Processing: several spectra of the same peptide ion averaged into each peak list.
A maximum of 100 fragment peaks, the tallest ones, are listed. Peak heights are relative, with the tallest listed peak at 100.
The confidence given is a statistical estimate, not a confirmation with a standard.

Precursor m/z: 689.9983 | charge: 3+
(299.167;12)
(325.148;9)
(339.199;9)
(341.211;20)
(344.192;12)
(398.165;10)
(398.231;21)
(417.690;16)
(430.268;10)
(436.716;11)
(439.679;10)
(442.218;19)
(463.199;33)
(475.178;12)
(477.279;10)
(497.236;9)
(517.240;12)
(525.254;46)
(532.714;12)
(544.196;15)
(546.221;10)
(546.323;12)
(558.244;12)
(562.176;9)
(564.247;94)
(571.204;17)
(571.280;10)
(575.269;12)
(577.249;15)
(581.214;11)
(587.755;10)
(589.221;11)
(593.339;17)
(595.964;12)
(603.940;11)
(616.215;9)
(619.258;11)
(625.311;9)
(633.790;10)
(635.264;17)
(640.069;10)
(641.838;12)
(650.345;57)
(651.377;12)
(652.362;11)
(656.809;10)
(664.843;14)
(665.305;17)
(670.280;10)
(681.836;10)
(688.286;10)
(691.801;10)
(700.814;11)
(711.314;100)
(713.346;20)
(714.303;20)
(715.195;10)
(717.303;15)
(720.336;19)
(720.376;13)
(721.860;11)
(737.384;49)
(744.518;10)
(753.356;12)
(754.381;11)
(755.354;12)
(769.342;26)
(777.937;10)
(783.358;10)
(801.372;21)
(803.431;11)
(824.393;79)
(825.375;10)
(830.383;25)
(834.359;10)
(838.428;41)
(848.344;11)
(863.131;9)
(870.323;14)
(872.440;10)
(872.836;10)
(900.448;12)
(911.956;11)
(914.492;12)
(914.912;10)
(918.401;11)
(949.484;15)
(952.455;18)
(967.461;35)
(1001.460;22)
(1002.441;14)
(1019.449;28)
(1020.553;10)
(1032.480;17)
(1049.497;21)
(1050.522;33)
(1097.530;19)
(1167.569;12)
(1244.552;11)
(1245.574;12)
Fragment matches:
- 463.199: y4
- 564.247: y5 +T
- 711.314: y6 +F
- 824.393: y7 +L
- 952.455: y8 +Q
- 1049.497: y9 +P
- 525.254: y9^2
- 398.231: b4
- 918.401: b8
- 1019.449: b9 +T
- 1244.552: b11 +PQ
- 1032.480: y9-NH3
- 1002.441: b9-NH3
- 299.167: internal ANL
- 339.199: internal PQL
- 1245.574: b11 iso1
Best hit: VANLFDEETPQLFTAC[Carbamidomethyl]GR (0.90)
Modifications: carbamidomethylation on C16; Elemental formula: C90H138N24O30S; Calculated mass: 2066.9731 Da; Matched intensity: 30%

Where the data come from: Biological source: Zea mays. Fragmentation: CID.